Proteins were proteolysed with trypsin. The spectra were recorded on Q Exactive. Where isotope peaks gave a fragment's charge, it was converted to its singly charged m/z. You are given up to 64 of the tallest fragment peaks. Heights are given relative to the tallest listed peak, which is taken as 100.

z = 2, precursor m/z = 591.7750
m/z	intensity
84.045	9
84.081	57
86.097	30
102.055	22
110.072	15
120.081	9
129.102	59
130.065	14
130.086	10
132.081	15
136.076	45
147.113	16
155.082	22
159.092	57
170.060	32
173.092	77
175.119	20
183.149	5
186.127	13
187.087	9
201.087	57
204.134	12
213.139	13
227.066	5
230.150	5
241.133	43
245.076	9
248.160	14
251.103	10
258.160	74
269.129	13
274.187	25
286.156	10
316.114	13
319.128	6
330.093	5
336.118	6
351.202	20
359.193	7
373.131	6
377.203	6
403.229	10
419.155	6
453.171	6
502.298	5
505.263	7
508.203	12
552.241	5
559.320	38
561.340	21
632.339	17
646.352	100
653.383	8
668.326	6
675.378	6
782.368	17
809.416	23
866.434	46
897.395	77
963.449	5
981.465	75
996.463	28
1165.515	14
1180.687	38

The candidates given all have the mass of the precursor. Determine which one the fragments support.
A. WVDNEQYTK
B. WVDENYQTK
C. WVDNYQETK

Answer: C

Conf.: very strong
Identified fragments: 147.113 -> y(1) | 248.160 -> y(2) | 377.203 -> y(3) | 505.263 -> y(4) | 668.326 -> y(5) | 782.368 -> y(6) | 897.395 -> y(7) | 996.463 -> y(8) | 286.156 -> b(2) | 129.102 -> y(1)-H2O | 130.086 -> y(1)-NH3 | 230.150 -> y(2)-H2O | 359.193 -> y(3)-H2O | 258.160 -> a(2) | 84.045 -> immonium E-H2O | 84.081 -> immonium K-NH3 | 102.055 -> immonium E | 136.076 -> immonium Y | 159.092 -> immonium W